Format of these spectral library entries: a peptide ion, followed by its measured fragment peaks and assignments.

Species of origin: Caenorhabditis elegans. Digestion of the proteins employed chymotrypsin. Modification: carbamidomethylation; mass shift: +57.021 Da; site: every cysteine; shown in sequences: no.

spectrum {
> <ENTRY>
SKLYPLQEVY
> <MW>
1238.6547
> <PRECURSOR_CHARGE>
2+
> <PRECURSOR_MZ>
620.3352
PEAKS
[129.102, 23]
[136.076, 59] immonium Y
[165.055, 49]
[182.081, 85] y1
[183.113, 11]
[183.149, 20] int(PL-CO)
[201.124, 16]
[211.145, 22] int(PL)
[216.135, 25] b2
[228.135, 20]
[242.150, 10] int(LQ)
[258.109, 40] int(QE)
[270.182, 10]
[281.150, 19] y2
[299.172, 15]
[311.208, 38] b3-H2O
[320.161, 10]
[329.219, 24] b3
[339.203, 67] int(PLQ)
[357.178, 18] int(QEV)
[371.193, 10] int(LQE)
[379.198, 10]
[405.251, 25] int(KLY)
[433.245, 40]
[440.251, 19]
[464.288, 19] a4
[468.246, 100] int(PLQE)
[492.283, 71] b4
[502.267, 10] int(YPLQ)
[539.320, 19]
[567.314, 31] int(PLQEV)
[589.336, 14] b5
[631.310, 13]
[702.419, 33] b6
[748.388, 11] y6
[796.458, 14]
[830.477, 23] b7
[931.526, 17] a8
[941.510, 10] b8-H2O
[959.520, 56] b8
}
Certainty: 0.99

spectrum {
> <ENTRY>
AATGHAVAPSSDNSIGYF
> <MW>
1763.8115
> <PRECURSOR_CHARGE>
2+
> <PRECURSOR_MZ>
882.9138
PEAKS
[166.087, 9] y1
[193.098, 27] int(GY-CO)
[221.093, 9] int(GY)
[299.099, 4] int(SDN-H2O)
[317.110, 4] int(SDN)
[329.150, 13] y2
[367.173, 5] int(ATGH)
[386.132, 3]
[387.152, 9] int(PSSD)
[410.216, 10] a5
[436.232, 3]
[438.211, 18] b5
[481.253, 11] a6
[491.238, 3] b6-H2O
[501.195, 7] int(PSSDN)
[509.248, 41] b6
[537.279, 11]
[570.217, 10]
[580.322, 11] a7
[588.228, 10] int(PSSDNS)
[590.307, 4] b7-H2O
[608.317, 66] b7
[651.359, 10] a8
[659.266, 4]
[661.344, 8] b8-H2O
[679.353, 100] b8
[776.407, 4] b9
[845.428, 4] b10-H2O
[863.438, 7] b10
[931.478, 4]
[932.460, 3] b11-H2O
[950.471, 5] b11
[1065.498, 16] b12
[1179.540, 7] b13
[1195.536, 4]
[1230.552, 6]
[1248.562, 36] b14-H2O
[1266.573, 36] b14
[1361.646, 3] b15-H2O
[1436.678, 7] b16
}
Certainty: 0.99

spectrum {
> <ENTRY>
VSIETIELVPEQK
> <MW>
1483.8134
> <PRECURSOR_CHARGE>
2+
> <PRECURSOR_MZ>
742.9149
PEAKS
[136.076, 4]
[159.113, 5] a2
[173.128, 7] int(SI-CO)
[187.108, 10] b2
[187.144, 6] int(TI-CO)
[201.123, 9] int(SI)
[213.087, 6]
[215.139, 9] int(TI)
[217.082, 6]
[227.103, 9] int(PE)
[243.134, 16] int(IE)
[257.161, 7] y2-H2O
[258.145, 14] y2-NH3
[275.172, 16] y2
[282.181, 10] b3-H2O
[283.144, 8]
[300.119, 5]
[318.129, 4]
[326.171, 9] int(VPE)
[330.166, 4] int(SIE)
[344.182, 11] int(IET)
[355.162, 15] int(PEQ)
[386.203, 4] y3-H2O
[413.203, 9]
[439.256, 4] int(ELVP)
[455.214, 4]
[457.266, 5] int(IETI)
[473.224, 3] int(ETIE)
[501.267, 100] y4
[526.287, 4]
[556.287, 4]
[582.253, 4]
[600.336, 12] y5
[695.337, 4]
[703.367, 5]
[713.420, 5] y6
[718.426, 10]
[842.463, 13] y7
[955.548, 4] y8
[1056.596, 7] y9
}
Certainty: 0.99

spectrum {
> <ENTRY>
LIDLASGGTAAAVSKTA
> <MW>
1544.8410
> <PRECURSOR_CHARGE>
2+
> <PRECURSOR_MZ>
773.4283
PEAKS
[171.113, 9] int(AV)
[173.129, 8]
[182.081, 13]
[183.150, 17]
[185.165, 14]
[199.181, 58] a2
[201.124, 17] int(ID-CO)
[216.134, 33] int(SK)
[227.176, 35] b2
[229.119, 32] int(ID)
[300.156, 30] int(DLA)
[319.198, 11] y3
[342.203, 100] b3
[406.231, 18] y4
[411.199, 8]
[413.238, 14] int(IDLA)
[427.196, 14]
[427.293, 13]
[429.211, 8]
[498.232, 20]
[505.299, 9] y5
[516.243, 10]
[521.086, 11]
[569.266, 8]
[576.336, 14] y6
[597.302, 10]
[647.374, 11] y7
[815.390, 8]
[869.466, 36]
[931.485, 12]
[933.504, 17] y11
[1020.533, 27] y12
[1025.616, 10]
[1060.593, 41]
[1083.618, 20]
[1091.571, 27] y13
[1111.613, 37]
[1316.657, 12]
[1319.687, 19] y15
[1382.781, 51]
}
Certainty: 0.99